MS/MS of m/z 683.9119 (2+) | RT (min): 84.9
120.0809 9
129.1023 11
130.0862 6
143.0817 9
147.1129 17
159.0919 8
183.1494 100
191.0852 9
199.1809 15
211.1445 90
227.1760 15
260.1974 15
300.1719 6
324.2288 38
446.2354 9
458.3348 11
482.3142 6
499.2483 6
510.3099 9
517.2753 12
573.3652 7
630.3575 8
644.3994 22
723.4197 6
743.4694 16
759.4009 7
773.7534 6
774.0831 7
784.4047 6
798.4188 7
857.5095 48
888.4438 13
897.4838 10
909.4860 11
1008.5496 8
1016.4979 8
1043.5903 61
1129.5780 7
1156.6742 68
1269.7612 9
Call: PILWNVADVVIK
Estimated probability: 99%
Mods: none; Calculated monoisotopic mass: 1365.8020 Da; Error: +5.3 ppm; Bonds covered: 11 of 11; Protein match: Dolichyl-diphosphooligosaccharide--protein glycosyltransferase subunit 2 (Rpn2, Q9DBG6); Location: 493-504; Protein's organism: Mus musculus; Order not shown by the fragments: none
Peak assignments: 183.1494 -> a2 | 211.1445 -> b2 | 1156.6742 -> y10 | 1043.5903 -> y9 | 857.5095 -> y8 | 324.2288 -> b3 | 644.3994 -> y6 | 147.1129 -> y1 | 743.4694 -> y7 | 199.1809 -> int IL-CO | 227.1760 -> int IL | 260.1974 -> y2 | 129.1023 -> y1-H2O | 909.4860 -> b8 | 458.3348 -> y4 | 1269.7612 -> y11 | 510.3099 -> b4 | 1008.5496 -> b9 | 159.0919 -> imm W | 573.3652 -> y5 | 723.4197 -> b6 | 300.1719 -> int LW | 130.0862 -> y1-NH3 | 482.3142 -> a4

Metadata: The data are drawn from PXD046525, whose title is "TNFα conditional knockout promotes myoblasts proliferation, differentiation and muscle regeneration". The sample is from Mus musculus. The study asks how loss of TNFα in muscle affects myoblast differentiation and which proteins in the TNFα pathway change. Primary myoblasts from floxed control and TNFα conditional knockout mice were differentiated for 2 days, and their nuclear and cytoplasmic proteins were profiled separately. Proteolysis was carried out with trypsin. Mass spectrometer Orbitrap Exploris 480, fragmentation HCD.